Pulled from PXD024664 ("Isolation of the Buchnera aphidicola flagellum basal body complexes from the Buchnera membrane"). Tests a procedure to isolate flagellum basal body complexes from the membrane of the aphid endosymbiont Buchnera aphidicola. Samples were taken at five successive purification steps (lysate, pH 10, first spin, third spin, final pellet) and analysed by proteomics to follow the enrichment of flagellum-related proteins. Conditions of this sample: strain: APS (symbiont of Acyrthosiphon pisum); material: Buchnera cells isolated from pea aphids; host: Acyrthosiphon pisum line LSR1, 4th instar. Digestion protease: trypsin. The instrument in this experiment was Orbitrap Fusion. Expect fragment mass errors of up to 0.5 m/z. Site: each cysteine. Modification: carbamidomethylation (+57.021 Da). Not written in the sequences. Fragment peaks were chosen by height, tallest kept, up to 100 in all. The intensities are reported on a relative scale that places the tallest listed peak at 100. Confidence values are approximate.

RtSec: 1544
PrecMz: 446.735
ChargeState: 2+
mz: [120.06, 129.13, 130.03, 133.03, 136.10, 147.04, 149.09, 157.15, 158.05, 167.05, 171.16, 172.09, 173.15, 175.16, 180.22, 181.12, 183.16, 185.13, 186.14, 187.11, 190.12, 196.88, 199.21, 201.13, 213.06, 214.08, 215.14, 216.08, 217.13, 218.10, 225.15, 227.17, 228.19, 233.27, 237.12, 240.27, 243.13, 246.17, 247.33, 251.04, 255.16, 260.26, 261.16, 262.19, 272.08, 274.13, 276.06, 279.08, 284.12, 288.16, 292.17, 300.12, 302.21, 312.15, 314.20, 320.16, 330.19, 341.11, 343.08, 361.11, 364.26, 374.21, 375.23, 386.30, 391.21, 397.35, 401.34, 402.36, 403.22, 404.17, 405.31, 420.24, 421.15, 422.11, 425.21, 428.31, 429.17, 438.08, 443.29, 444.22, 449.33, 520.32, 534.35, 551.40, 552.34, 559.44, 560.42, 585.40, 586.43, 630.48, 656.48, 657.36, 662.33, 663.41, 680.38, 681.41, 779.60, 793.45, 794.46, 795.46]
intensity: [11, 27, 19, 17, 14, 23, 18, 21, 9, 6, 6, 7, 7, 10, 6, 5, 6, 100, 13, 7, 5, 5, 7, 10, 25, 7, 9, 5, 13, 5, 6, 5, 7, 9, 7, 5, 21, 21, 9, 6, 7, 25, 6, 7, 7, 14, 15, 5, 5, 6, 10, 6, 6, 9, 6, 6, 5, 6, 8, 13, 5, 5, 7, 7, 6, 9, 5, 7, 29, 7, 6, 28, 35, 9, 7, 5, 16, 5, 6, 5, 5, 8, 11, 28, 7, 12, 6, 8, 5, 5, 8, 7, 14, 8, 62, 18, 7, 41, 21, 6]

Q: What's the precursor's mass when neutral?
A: That works out to 891.455 Da: (m/z − 1.00728) × 2.

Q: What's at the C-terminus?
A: It is lysine (K).

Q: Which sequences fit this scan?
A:
#1 VLEMCLK (prob. 99%)

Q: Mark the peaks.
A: 129.13 -> y(1)-H2O, 147.04 -> y(1), 185.13 -> a(2), 213.06 -> b(2), 260.26 -> y(2), 314.20 -> a(3), 397.35 -> y(6)++, 403.22 -> y(3)-NH3, 404.17 -> y(3)-NH3 M+1, 420.24 -> y(3), 551.40 -> y(4), 552.34 -> y(4) M+1, 662.33 -> y(5)-H2O, 680.38 -> y(5), 681.41 -> y(5) M+1, 793.45 -> y(6), 794.46 -> y(6) M+1